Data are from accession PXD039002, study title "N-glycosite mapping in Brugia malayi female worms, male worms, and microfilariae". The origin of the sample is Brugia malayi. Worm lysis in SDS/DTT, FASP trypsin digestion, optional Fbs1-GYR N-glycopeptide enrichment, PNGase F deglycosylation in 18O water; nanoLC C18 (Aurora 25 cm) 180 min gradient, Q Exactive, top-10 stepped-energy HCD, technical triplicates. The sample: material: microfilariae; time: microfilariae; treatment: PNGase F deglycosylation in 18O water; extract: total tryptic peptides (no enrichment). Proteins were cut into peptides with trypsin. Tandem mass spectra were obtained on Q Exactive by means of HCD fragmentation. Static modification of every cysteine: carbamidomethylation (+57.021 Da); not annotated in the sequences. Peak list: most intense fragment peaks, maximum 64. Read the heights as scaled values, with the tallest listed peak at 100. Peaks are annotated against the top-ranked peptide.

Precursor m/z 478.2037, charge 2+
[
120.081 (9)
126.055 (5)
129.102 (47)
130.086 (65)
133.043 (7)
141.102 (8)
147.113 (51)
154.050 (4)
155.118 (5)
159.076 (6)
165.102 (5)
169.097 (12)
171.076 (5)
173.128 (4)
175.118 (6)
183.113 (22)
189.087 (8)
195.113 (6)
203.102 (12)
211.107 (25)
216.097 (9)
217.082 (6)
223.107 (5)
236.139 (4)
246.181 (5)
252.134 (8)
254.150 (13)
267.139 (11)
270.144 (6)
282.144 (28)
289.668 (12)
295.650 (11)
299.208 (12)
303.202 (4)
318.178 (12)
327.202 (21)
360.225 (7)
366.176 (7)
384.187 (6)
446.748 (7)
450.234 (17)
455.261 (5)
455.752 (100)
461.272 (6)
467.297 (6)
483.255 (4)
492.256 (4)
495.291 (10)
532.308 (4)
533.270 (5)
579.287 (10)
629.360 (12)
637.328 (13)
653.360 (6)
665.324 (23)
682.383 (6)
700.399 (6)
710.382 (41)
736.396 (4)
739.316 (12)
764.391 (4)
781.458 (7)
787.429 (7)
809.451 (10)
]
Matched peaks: C(cam) immonium 133.043, y1 175.118, a2 189.087, b2 217.082, y4 492.256, y5 579.287, y6 739.316
Best candidate: SECSGPYR (prob. 0.90)
Modifications: only the fixed ones
Formula: C38H58N12O15S
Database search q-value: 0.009
Observed mass: 954.393 Da
Residues whose order the peaks leave open: S1-E2, G5-Y7